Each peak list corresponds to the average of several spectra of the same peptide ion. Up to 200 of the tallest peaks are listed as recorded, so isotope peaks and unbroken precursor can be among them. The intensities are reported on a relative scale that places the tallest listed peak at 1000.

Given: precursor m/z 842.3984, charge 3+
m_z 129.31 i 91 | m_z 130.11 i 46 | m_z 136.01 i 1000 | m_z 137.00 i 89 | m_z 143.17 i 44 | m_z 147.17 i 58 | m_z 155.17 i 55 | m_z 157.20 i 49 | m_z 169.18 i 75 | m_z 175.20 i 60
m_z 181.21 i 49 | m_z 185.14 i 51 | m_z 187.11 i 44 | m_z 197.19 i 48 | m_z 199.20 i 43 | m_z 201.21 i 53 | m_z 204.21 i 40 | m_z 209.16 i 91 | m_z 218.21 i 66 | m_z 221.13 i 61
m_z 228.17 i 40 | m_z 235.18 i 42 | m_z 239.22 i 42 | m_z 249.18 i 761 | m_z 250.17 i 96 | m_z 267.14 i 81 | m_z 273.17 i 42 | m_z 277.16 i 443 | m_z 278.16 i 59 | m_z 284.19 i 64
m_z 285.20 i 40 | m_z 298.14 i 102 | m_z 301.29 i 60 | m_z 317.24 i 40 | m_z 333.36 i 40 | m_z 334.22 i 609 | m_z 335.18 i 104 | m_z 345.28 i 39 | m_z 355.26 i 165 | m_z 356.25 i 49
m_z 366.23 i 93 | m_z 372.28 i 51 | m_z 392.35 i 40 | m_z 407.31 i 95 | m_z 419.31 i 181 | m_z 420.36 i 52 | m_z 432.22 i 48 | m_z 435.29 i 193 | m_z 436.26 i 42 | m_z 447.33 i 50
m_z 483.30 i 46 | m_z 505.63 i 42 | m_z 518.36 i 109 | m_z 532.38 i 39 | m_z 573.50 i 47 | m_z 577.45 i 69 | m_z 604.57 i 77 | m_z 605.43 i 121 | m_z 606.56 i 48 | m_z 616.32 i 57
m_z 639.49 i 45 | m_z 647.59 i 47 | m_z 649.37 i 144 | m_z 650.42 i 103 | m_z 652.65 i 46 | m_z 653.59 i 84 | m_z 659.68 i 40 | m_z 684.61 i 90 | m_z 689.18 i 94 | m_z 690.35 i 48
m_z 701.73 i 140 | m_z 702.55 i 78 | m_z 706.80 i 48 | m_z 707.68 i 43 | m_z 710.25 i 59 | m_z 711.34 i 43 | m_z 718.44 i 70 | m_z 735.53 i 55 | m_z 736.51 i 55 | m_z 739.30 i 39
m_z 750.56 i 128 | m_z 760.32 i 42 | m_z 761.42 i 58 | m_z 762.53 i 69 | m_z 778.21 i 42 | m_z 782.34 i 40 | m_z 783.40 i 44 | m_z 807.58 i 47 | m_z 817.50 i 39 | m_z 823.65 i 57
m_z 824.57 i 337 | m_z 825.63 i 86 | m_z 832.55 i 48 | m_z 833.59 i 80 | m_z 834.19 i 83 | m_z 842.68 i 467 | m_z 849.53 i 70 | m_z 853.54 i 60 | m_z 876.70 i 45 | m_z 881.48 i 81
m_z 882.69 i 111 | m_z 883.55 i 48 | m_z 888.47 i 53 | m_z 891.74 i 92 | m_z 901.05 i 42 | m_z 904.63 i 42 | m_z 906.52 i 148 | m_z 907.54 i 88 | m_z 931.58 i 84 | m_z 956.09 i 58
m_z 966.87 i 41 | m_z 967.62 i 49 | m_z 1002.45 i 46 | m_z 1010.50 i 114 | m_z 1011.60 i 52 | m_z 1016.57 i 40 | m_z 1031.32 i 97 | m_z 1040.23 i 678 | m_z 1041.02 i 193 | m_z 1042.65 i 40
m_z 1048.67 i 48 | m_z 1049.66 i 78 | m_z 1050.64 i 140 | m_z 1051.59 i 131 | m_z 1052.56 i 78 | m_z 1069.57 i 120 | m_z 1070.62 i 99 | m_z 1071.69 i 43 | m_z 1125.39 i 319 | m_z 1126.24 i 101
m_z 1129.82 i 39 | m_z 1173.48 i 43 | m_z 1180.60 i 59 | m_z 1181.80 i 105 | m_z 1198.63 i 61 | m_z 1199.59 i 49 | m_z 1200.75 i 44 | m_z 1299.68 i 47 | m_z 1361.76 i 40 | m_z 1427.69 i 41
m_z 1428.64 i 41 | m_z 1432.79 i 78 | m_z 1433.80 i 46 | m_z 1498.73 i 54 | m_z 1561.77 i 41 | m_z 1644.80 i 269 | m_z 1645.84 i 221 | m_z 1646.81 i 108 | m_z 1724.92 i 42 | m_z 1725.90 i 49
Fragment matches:
147.17 → y1 +K
218.21 → y2 +A
355.26 → y3 +H
518.36 → y4 +Y
649.37 → y5 +M
762.53 → y6 +I
849.53 → y7 +S
906.52 → y8 +G
1069.57 → y9 +Y
1198.63 → y10 +E
1361.76 → y11 +Y
1432.79 → y12 +A
1644.80 → y14 +PD
891.74 → y15++ +H
956.09 → y16++ +E
1040.23 → y18++ +PA
1125.39 → y20++ +GL
750.56 → y20+++
1181.80 → y21++ +L
277.16 → b2 +YL
334.22 → b3 +G
447.33 → b4 +L
881.48 → b8
201.21 → y2-NH3
888.47 → y8-H2O
1180.60 → y10-H2O
249.18 → a2
419.31 → a4
882.69 → b16++ or y15-H2O++
136.01 → imm. Y
356.25 → y3 isotope
907.54 → y8 isotope
1070.62 → y9 isotope
1199.59 → y10 isotope
1433.80 → y12 isotope
1645.84 → y14 isotope
Putative IDs:
1. YLGLPAEHPDAYEYGSIMYHAK	99%
Calculated monoisotopic mass: 2524.1733 Da
Share of listed intensity explained: 46%
Bonds covered: 19 of 21
Residues the ladder does not order: P5-A6, P9-D10

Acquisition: Sample: Zea mays. Fragmentation mode: HCD. Low-resolution MS/MS; allow 0.5 m/z on fragment masses.